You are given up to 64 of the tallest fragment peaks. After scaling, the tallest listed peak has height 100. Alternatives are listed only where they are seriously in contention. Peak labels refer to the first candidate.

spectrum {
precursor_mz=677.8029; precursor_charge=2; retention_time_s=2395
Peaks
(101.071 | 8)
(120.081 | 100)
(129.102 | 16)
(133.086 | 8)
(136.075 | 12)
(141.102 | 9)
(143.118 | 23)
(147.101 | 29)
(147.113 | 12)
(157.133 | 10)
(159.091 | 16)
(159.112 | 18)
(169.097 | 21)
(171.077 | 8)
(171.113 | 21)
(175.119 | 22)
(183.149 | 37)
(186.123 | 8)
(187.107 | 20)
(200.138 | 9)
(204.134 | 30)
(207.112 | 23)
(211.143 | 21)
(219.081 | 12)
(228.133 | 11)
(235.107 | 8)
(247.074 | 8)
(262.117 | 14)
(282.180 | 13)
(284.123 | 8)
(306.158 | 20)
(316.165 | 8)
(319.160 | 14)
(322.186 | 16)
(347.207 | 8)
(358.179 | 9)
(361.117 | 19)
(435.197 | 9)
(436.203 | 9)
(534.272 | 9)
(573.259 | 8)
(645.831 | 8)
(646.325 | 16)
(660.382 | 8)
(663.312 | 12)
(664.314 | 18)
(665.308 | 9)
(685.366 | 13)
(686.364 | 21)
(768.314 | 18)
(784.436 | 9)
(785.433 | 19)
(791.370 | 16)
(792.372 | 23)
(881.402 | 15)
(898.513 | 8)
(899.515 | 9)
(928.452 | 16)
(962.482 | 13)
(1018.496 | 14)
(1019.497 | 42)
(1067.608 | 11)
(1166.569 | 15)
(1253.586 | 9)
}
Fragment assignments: y1 = 175.119, y2 = 322.186, y6 = 768.314, y7 = 881.402, b2 = 247.074, b3 = 361.117, a2 = 219.081, imm. F = 120.081
Match: DMNLITDDDFR
Certainty: 0.85
Runners-up: something unlisted (0.15)
Theoretical neutral mass: 1353.5871 Da
Mass error: +3.1 ppm
Intensity explained: 20%
Backbone bonds with an ion: 6 of 10
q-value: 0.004
Specificity: one end was not made by the enzyme

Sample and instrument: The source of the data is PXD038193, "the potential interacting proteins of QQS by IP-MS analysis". Taxon: Arabidopsis thaliana. Conditions of this sample: material: anthers; time: flower stage 12-15; genotype: wild type; extract: anti-FLAG immunoprecipitation. The protease used was trypsin. Run on LTQ, fragmented with HCD.